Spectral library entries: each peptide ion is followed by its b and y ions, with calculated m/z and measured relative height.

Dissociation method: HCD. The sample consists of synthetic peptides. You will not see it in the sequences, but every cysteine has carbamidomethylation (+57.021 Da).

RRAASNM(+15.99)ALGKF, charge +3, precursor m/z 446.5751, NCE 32
<peaks>
166.0863: 773 y1
294.1812: 180 y2
328.6830: 247 b6^2+
351.2027: 112 y3
402.2007: 437 b7^2+
437.7192: 950 b8^2+
464.2867: 47 y4
494.2613: 600 b9^2+
522.7720: 999 b10^2+
535.3239: 33 y5
586.8195: 429 b11^2+
656.3587: 49 b6
874.4312: 45 b8
</peaks>

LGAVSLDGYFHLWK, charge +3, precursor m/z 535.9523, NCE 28
<peaks>
147.1128: 255 y1
171.1128: 551 b2
242.1499: 420 b3
333.1921: 250 y2
589.8033: 160 y9^2+
633.3193: 791 y10^2+
682.8535: 493 y11^2+
718.3721: 202 y12^2+
730.4035: 281 y5
746.8828: 999 y13^2+
950.4883: 202 y7
1023.5146: 198 b10
1065.5153: 351 y8
1265.6313: 142 y10
</peaks>

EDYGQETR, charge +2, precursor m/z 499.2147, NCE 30
<peaks>
175.1190: 128 y1
245.0768: 268 b2
276.1666: 250 y2
377.1799: 174 y6^2+
405.2092: 469 y3
533.2678: 297 y4
590.2892: 999 y5
753.3526: 399 y6
868.3795: 101 y7
</peaks>

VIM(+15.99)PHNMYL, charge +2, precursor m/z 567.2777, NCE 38
<peaks>
132.1019: 659 y1
213.1598: 999 b2
295.1652: 303 y2
354.6785: 332 b6^2+
360.1952: 294 b3
594.3068: 166 b5
677.3076: 362 y5
708.3497: 414 b6
</peaks>

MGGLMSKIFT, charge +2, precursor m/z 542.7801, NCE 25
<peaks>
120.0655: 463 y1
189.0692: 293 b2
246.0907: 509 b3
267.1339: 505 y2
353.1747: 23 b7^2+
359.1747: 352 b4
363.6964: 17 y6^2+
409.7168: 70 b8^2+
483.2510: 134 b9^2+
490.2152: 141 b5
508.3130: 103 y4
577.2473: 42 b6
595.3450: 530 y5
705.3422: 223 b7
726.3855: 875 y6
818.4263: 999 b8
839.4695: 102 y7
896.4910: 300 y8
953.5125: 672 y9
965.4947: 574 b9
</peaks>

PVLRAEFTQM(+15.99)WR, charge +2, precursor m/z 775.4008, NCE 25
<peaks>
175.1190: 999 y1
197.1284: 273 b2
466.3136: 468 b4
666.3933: 736 b6
677.3403: 178 y10^2+
884.4083: 650 y6
1084.4880: 427 y8
1189.6034: 353 b10
1375.6827: 351 b11
</peaks>

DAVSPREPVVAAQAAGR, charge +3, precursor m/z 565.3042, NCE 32
<peaks>
175.1190: 53 y1
187.0713: 299 b2
232.1404: 53 y2
251.6402: 26 y5^2+
286.1397: 162 b3
287.1588: 24 y6^2+
303.1775: 164 y3
322.6774: 18 y7^2+
372.2116: 24 y8^2+
373.1718: 60 b4
374.2146: 342 y4
426.7141: 28 b8^2+
476.2484: 79 b9^2+
502.2732: 365 y5
525.7825: 48 b10^2+
561.3011: 41 b11^2+
573.3104: 424 y6
612.8440: 18 y12^2+
626.3256: 13 b6
644.3475: 577 y7
661.3704: 426 y13^2+
696.3675: 63 b14^2+
704.8864: 999 y14^2+
743.4158: 261 y8
754.4206: 443 y15^2+
755.3682: 96 b7
852.4210: 54 b8
939.5370: 37 y10
951.4894: 538 b9
1050.5579: 165 b10
1121.5950: 72 b11
1192.6321: 38 b12
</peaks>

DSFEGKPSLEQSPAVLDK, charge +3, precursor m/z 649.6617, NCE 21
<peaks>
203.0663: 259 b2
262.1397: 53 y2
321.6947: 150 y6^2+
350.1347: 156 b3
365.2107: 93 y7^2+
375.2238: 104 y3
429.2400: 106 y8^2+
479.1772: 251 b4
493.7613: 46 y9^2+
545.7562: 147 b10^2+
550.3033: 56 y10^2+
609.7855: 143 b11^2+
642.3821: 618 y6
653.3015: 226 b12^2+
664.2937: 40 b6
706.3932: 43 y13^2+
729.4141: 449 y7
734.9039: 999 y14^2+
786.8807: 38 b15^2+
799.4252: 958 y15^2+
848.3785: 48 b8
857.4727: 289 y8
872.9594: 622 y16^2+
961.4625: 100 b9
986.5153: 81 y9
1090.5051: 125 b10
</peaks>

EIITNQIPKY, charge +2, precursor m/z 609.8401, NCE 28
<peaks>
182.0812: 102 y1
243.1339: 317 b2
310.1761: 132 y2
356.2180: 32 b3
407.2289: 999 y3
432.2347: 28 y7^2+
488.7767: 78 y8^2+
520.3130: 126 y4
648.3715: 68 y5
699.3672: 84 b6
762.4145: 210 y6
812.4512: 51 b7
863.4622: 611 y7
976.5462: 505 y8
</peaks>

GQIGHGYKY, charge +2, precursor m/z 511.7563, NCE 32
<peaks>
182.0812: 293 y1
186.0873: 999 b2
299.1714: 50 b3
310.1761: 180 y2
334.1635: 70 y5^2+
356.1928: 11 b4
362.6743: 66 y6^2+
419.2163: 134 y7^2+
421.2194: 26 b8^2+
473.2395: 45 y3
483.2456: 14 y8^2+
493.2518: 93 b5
530.2609: 184 y4
550.2732: 110 b6
667.3198: 183 y5
713.3365: 201 b7
724.3413: 439 y6
837.4254: 322 y7
841.4315: 60 b8
</peaks>

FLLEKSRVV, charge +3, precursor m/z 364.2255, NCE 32
<peaks>
118.0863: 73 y1
217.1547: 30 y2
261.1598: 77 b2
294.6950: 111 y5^2+
359.2163: 58 y6^2+
373.2558: 63 y3
415.7584: 224 y7^2+
460.2878: 611 y4
472.3004: 95 y8^2+
588.3828: 849 y5
717.4254: 999 y6
830.5094: 179 y7
</peaks>

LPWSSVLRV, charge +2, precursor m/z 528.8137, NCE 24
<peaks>
211.1441: 125 b2
274.1874: 17 y2
387.2714: 25 y3
397.2234: 68 b3
423.7452: 116 y7^2+
470.2742: 67 b8^2+
472.2716: 999 y8^2+
484.2554: 30 b4
486.3398: 23 y4
571.2875: 9 b5
573.3719: 82 y5
660.4039: 202 y6
670.3559: 9 b6
783.4399: 4 b7
846.4832: 305 y7
943.5359: 56 y8
</peaks>

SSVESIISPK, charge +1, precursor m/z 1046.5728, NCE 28
<peaks>
244.1656: 312 y2
331.1976: 999 y3
403.1823: 200 b4
444.2816: 574 y4
490.2144: 383 b5
557.3657: 94 y5
603.2985: 493 b6
644.3978: 355 y6
716.3825: 317 b7
773.4404: 69 y7
803.4146: 326 b8
</peaks>

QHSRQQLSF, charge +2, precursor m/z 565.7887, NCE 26
<peaks>
166.0863: 383 y1
253.1183: 999 y2
266.1248: 291 b2
319.1619: 70 b5^2+
353.1568: 41 b3
366.2024: 150 y3
383.1912: 255 b6^2+
439.7332: 719 b7^2+
483.2492: 924 b8^2+
494.2609: 69 y4
501.7594: 396 y8^2+
509.2579: 49 b4
622.3195: 48 y5
637.3165: 62 b5
765.3751: 184 b6
778.4206: 122 y6
865.4526: 995 y7
878.4591: 238 b7
1002.5115: 44 y8
</peaks>